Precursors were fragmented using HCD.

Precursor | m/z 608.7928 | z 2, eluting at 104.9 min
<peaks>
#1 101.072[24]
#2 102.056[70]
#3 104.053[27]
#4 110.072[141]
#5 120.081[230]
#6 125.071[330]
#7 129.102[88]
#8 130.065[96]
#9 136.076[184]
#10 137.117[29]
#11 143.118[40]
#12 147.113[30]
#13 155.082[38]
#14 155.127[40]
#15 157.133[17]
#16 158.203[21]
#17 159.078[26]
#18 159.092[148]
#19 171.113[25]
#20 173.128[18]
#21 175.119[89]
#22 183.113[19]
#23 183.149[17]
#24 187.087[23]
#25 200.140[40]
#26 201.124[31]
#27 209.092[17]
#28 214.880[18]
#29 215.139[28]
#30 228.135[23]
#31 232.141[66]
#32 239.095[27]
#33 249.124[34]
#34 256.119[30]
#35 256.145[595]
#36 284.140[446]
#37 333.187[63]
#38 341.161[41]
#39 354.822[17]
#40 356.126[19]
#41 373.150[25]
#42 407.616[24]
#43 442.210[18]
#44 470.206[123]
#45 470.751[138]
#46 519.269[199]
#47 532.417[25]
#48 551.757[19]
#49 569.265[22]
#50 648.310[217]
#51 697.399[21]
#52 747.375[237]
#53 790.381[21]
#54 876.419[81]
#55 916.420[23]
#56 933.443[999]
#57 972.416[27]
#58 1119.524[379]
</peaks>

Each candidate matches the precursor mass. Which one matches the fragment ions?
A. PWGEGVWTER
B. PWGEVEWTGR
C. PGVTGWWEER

PWGEVEWTGR (B). Per candidate, the matched b and y ions number 8 for A, 13 for B and 3 for C.

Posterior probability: 0.99
What each peak is: 102.056 (immonium E) | 159.078 (int TG) | 159.092 (immonium W) | 175.119 (y(1)) | 232.141 (y(2)) | 256.145 (a(2)) | 284.140 (b(2)) | 333.187 (y(3)) | 341.161 (b(3)) | 373.150 (int WGE) | 442.210 (a(4)) | 470.206 (b(4)) | 519.269 (y(4)) | 551.757 (y(9)-NH3^2) | 569.265 (b(5)) | 648.310 (y(5)) | 747.375 (y(6)) | 876.419 (y(7)) | 916.420 (y(8)-NH3) | 933.443 (y(8)) | 1119.524 (y(9))